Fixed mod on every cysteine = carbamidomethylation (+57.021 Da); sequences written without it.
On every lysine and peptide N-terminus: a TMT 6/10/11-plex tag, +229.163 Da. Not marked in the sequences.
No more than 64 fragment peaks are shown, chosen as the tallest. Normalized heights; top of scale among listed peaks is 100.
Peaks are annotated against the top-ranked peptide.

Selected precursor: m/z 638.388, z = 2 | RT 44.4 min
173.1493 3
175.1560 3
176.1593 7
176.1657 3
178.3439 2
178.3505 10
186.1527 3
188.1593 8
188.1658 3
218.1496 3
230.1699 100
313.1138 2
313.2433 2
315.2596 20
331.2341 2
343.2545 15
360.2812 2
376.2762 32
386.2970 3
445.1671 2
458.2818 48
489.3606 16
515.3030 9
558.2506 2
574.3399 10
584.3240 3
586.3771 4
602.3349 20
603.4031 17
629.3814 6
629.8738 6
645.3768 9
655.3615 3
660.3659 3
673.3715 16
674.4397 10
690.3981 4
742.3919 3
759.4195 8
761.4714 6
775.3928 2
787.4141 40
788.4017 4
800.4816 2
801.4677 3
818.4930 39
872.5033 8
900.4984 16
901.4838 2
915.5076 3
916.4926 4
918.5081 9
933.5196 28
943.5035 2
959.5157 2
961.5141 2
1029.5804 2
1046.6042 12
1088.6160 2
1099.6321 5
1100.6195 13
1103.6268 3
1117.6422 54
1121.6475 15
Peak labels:
- y1, 376.2762
- y2, 489.3606
- y3, 603.4031
- y4, 674.4397
- y5, 761.4714
- y6, 818.4930
- y7, 933.5196
- b1, 343.2545
- b2, 458.2818
- b3, 515.3030
- b4, 602.3349
- b5, 673.3715
- b6, 787.4141
- b7, 900.4984
- y3-NH3, 586.3771
- y6-H2O, 800.4816
- y6-NH3, 801.4677
- y7-H2O, 915.5076
- y7-NH3, 916.4926
- b4-H2O, 584.3240
- b5-H2O, 655.3615
- a1, 315.2596
- a4, 574.3399
- a5, 645.3768
- a6, 759.4195
- a7, 872.5033
- prec-H2O++, 629.3814
- prec-NH3++, 629.8738
- whole tag, 230.1699
Best hit: IDGSANLK (confidence 99%)
Modifications: only the fixed ones
Monoisotopic mass: 1274.7600 Da
Share of listed intensity explained: 72%
Bond coverage: 7 of 7
Species: Homo sapiens
Order not shown by the fragments: none

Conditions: Organisms in this study: Homo sapiens and Mus musculus. The sample: material: patient-derived xenograft tumor; clinical group: ER-positive breast cancer; fraction: 04. Digestion of the proteins employed trypsin. The mass spectrometer used was LTQ Orbitrap, with HCD as the fragmentation method.